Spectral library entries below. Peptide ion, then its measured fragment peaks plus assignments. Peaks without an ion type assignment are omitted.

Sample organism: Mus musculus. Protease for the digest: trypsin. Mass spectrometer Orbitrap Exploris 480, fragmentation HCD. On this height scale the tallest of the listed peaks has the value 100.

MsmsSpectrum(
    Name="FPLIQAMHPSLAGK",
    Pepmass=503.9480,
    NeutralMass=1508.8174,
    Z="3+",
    ions=[(120.08, 100.0, "F immonium"), (454.92, 41.4, "y(13)+++"), (572.34, 40.5, "y(6)+"), (110.07, 28.8, "H immonium"), (211.14, 27.4, "internal PL"), (183.15, 25.1, "internal PL-CO"), (576.82, 21.9, "y(11)++"), (129.10, 20.9, "y(1)-H2O+"), (245.13, 20.8, "b(2)+"), (217.13, 20.3, "a(2)+"), (633.35, 20.1, "y(12)++"), (911.49, 17.8, "y(9)+"), (286.67, 13.6, "y(6)++"), (199.18, 12.9, "internal LI-CO"), (511.76, 11.5, "y(10)-NH3++"), (147.11, 11.0, "y(1)+"), (682.38, 11.0, "y(13)++ isotope"), (520.27, 10.9, "y(10)++"), (681.88, 9.0, "y(13)++"), (511.27, 8.9, "y(10)-H2O++"), (1040.54, 8.9, "y(10)+ isotope"), (204.13, 7.9, "y(2)+"), (1039.53, 7.8, "y(10)+"), (709.40, 7.8, "y(7)+"), (130.09, 7.0, "y(1)-NH3+"), (456.24, 6.1, "y(9)++"), (186.12, 5.7, "y(2)-H2O+"), (523.32, 5.7, "internal PLIQA"), (275.17, 5.5, "y(3)+"), (1022.51, 5.4, "y(10)-NH3+"), (654.37, 5.4, "internal PLIQAM"), (227.18, 5.3, "internal LI"), (242.15, 5.1, "internal IQ"), (840.45, 4.9, "y(8)+"), (1152.63, 4.5, "y(11)+")]
)
Confidence: 0.99

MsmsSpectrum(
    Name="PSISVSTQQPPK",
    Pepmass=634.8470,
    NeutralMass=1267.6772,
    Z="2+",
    ions=[(341.22, 100.0, "y(3)+"), (971.52, 96.1, "y(9)+"), (185.09, 91.3, "b(2)+"), (785.42, 90.6, "y(7)+"), (129.10, 60.6, "y(1)-H2O+"), (1084.60, 44.6, "y(10)+"), (1171.63, 36.6, "y(11)+"), (884.48, 34.6, "y(8)+"), (167.08, 33.9, "b(2)-H2O+"), (157.10, 28.9, "a(2)+"), (147.11, 22.7, "y(1)+"), (385.21, 21.5, "b(4)+"), (244.16, 17.8, "y(2)+"), (280.17, 17.6, "b(3)-H2O+"), (466.26, 15.8, "b(5)-H2O+"), (298.18, 15.8, "b(3)+"), (367.20, 15.1, "b(4)-H2O+")]
)
Confidence: 0.99